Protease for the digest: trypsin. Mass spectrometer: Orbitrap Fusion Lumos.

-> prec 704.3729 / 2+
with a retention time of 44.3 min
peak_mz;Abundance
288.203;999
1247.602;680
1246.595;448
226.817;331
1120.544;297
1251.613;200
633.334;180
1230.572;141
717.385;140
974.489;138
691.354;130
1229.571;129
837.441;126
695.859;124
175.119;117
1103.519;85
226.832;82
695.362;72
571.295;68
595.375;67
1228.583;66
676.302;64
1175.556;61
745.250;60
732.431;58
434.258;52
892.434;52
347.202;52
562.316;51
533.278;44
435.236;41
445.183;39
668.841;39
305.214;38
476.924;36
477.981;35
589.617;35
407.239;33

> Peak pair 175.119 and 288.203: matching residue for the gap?
Difference 113.084, in line with leucine or isoleucine (L/I) (residue mass 113.084).

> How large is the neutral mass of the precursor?
In daltons, 1406.731, from (m/z − 1.00728) × 2.

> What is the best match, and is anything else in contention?
* [TMTpro]-EQESNLDLR (firm, 99%)

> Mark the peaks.
175.119	y1
288.203	y2
305.214	tag ion
434.258	b1
562.316	b2
691.354	b3
695.362	precursor-H2O++
695.859	precursor-NH3++
717.385	y6
892.434	b5
974.489	y8
1103.519	b7-NH3
1120.544	b7

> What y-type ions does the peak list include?
y1, y2, y6 and y8.

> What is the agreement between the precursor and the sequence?
The expected m/z is 704.3736, making the error -1.0 ppm.